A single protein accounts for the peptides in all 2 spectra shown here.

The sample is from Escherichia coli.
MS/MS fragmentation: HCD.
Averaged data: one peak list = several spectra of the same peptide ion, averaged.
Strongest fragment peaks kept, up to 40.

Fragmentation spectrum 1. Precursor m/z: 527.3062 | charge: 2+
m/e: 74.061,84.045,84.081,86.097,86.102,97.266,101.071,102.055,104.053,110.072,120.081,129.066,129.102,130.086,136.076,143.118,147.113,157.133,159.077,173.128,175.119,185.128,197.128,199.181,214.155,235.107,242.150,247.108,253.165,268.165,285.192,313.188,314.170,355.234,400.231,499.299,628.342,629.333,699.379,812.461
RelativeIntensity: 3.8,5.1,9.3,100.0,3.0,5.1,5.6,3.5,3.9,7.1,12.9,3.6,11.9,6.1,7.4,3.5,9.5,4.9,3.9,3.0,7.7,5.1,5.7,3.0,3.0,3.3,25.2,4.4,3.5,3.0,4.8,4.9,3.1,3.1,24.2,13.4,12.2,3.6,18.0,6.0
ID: AGILAQ[+0.9840]VPAGR
P(correct): 99%
Fragment assignments:
86.097: L/I immonium
101.071: a2
129.066: b2
157.133: int LA-CO
175.119: y1
185.128: int LA
197.128: int VP
214.155: a3
242.150: b3
268.165: int VPA
314.170: int LAQ[+0.9840]
355.234: b4
400.231: y4
499.299: y5
628.342: y6
699.379: y7
812.461: y8

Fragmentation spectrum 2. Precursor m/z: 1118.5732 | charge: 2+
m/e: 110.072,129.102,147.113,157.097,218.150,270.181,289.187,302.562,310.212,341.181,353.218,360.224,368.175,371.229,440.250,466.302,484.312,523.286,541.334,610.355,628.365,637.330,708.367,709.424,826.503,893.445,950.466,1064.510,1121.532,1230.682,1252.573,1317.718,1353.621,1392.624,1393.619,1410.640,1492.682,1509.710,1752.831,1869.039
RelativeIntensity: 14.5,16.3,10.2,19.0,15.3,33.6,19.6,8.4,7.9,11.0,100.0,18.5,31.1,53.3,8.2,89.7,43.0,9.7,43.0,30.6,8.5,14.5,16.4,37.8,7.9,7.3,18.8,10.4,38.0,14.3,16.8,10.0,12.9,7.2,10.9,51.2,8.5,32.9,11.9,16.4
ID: [+43.0058]-IITIGSVVGTMGNGGQANYAAAK
P(correct): 99%
Fragment assignments:
129.102: a1
147.113: y1
157.097: b1
218.150: y2
270.181: b2
289.187: y3
353.218: b3-H2O
360.224: y4
371.229: b3
466.302: b4-H2O
484.312: b4
523.286: y5
541.334: b5
610.355: b6-H2O
628.365: b6
637.330: y6
708.367: y7
709.424: b7-H2O
826.503: b8
893.445: y9
950.466: y10
1064.510: y11
1121.532: y12
1252.573: y13
1353.621: y14
1392.624: y15-H2O
1393.619: y15-NH3
1410.640: y15
1492.682: y16-NH3
1509.710: y16
1752.831: y19

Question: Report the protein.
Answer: 3-oxoacyl-[acyl-carrier-protein] reductase FabG (fabG, P0AEK2).

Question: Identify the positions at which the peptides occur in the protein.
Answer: IITIGSVVGTMGNGGQANYAAAK (133-155), AGILAQVPAGR (198-208).

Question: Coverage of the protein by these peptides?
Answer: The coverage comes to 34 of 244 residues, or 14%.